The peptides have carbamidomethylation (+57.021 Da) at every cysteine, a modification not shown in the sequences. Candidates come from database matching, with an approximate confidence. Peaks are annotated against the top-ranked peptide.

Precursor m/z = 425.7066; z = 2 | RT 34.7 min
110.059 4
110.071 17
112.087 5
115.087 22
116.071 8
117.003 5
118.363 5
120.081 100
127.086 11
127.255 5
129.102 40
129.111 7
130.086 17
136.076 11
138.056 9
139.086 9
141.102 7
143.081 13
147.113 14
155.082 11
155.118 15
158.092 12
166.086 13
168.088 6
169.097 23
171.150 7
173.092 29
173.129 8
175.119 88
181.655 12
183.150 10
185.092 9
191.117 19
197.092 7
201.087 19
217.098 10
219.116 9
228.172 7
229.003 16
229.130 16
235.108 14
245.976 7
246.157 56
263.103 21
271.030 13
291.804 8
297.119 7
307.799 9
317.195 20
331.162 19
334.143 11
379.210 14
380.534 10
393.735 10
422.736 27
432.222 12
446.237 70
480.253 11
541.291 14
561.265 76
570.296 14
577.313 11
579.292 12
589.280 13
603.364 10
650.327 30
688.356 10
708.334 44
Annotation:
  112.087 R-NH3 immonium
  115.087 a2
  120.081 F immonium
  143.081 b2
  158.092 y1-NH3
  173.092 int. AE-CO
  175.119 y1
  191.117 int. AF-CO
  201.087 int. AE
  219.116 int. AF
  229.130 y2-NH3
  235.108 int. FD-CO
  246.157 y2
  263.103 int. FD
  334.143 int. AFD
  446.237 y4
  561.265 y5
  708.334 y6
Proposed peptide: AAFDAEAR (0.75); AEAFDAAR (0.05)
More than one sequence is compatible with the scan.
Observed mass: 849.399 Da

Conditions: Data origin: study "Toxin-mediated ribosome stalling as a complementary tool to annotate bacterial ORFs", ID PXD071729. This sample is of Mycobacterium tuberculosis H37Rv origin. The protein sample was treated with trypsin for digestion. These spectra were measured on Orbitrap Eclipse.